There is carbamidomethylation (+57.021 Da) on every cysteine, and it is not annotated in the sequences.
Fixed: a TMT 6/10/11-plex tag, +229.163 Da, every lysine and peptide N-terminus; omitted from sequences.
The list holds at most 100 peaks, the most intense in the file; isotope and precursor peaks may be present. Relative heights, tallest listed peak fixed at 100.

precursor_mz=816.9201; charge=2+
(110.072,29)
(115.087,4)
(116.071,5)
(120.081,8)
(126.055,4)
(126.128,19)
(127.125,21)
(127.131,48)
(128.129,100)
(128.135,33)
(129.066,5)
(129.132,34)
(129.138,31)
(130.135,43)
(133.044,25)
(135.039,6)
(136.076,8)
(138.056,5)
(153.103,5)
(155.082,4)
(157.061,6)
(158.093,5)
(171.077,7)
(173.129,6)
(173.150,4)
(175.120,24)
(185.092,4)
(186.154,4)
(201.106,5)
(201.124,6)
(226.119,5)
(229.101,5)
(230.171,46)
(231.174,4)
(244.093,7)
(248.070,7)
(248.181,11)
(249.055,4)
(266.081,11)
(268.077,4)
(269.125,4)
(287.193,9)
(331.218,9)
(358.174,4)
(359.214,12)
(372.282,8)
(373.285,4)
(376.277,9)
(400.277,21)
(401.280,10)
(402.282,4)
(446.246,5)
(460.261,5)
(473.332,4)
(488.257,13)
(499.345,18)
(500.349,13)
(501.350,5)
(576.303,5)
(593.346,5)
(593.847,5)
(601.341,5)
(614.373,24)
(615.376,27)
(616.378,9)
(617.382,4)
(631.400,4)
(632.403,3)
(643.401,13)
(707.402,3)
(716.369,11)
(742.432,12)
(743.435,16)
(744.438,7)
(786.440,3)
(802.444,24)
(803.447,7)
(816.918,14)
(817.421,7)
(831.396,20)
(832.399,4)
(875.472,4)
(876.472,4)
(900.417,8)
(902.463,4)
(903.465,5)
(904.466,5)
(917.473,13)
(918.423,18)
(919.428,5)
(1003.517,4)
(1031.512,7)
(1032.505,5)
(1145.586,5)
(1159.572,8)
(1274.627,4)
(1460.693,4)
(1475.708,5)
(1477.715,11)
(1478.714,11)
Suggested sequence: Q(deam)ELN(deam)DSLQVAER (confidence 99%)
Formula: C65[13C]4H114N17[15N]O27
Calculated monoisotopic mass: 1631.8205 Da
Explained intensity: 55%
Protein match: Clusterin (Clu, Q06890)
Organism: Mus musculus
Precursor neutral mass: 1631.826 Da
Order taken from the database: V9-E11
Annotated peaks: 126.128 tag reporter; 127.125 tag reporter; 127.131 tag reporter; 128.129 tag reporter; 128.135 tag reporter; 129.132 tag reporter; 129.138 tag reporter; 130.135 tag reporter; 158.093 y1-17; 175.120 y1; 230.171 intact tag; 231.174 intact tag M+1; 331.218 a1; 358.174 y3-17; 359.214 b1; 460.261 a2; 488.257 b2; 601.341 b3; 716.369 b4; 802.444 y7; 803.447 y7 M+1; 816.918 p^2+; 817.421 p^2+ M+1; 831.396 b5; 832.399 b5 M+1; 900.417 b6-18; 917.473 y8; 918.423 b6; 919.428 b6 M+1; 1003.517 a7; 1031.512 b7; 1032.505 b7 M+1; 1145.586 y10; 1159.572 b8; 1274.627 y11

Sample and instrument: Sample species: Mus musculus. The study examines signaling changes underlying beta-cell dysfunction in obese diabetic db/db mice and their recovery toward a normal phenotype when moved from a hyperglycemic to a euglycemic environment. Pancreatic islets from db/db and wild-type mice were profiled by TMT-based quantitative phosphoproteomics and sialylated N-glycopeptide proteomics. Sample details: strain: C57BL/6J; material: pancreatic islets.